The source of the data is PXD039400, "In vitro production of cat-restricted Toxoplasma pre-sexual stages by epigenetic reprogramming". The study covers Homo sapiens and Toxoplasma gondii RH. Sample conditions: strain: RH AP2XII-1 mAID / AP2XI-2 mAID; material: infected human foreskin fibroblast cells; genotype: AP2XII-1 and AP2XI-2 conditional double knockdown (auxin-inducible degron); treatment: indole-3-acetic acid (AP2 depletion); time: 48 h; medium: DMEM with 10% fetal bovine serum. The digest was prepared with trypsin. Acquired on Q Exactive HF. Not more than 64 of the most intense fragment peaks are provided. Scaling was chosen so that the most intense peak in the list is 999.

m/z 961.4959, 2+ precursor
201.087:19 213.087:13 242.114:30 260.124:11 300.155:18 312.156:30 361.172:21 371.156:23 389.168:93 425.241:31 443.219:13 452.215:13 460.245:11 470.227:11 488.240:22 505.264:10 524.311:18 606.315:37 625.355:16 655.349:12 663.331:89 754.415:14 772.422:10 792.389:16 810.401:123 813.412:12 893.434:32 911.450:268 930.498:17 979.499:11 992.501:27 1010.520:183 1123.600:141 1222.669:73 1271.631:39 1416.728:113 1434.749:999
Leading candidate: STAEVPDVLVTFGTQTEK, probability 99%
Modifications: none; Chemical formula: C84H136N20O31; Calculated monoisotopic mass: 1920.9680 Da; Intensity explained: 94%; Precursor neutral mass: 1920.977 Da
Matched peaks:
mz,ion
201.09,internal AE
213.09,internal PD
242.11,b3-H2O
260.12,b3
300.16,internal AEV
312.16,internal VPD
361.17,a4
371.16,b4-H2O
389.17,b4
425.24,internal PDVL
470.23,b5-H2O
488.24,b5
505.26,y4
524.31,internal PDVLV
606.32,y5
625.36,internal PDVLVT
663.33,y6
792.39,y7-H2O
810.40,y7
893.43,y8-H2O
911.45,y8
992.50,y9-H2O
1010.52,y9
1123.60,y10
1222.67,y11
1416.73,y13-H2O
1434.75,y13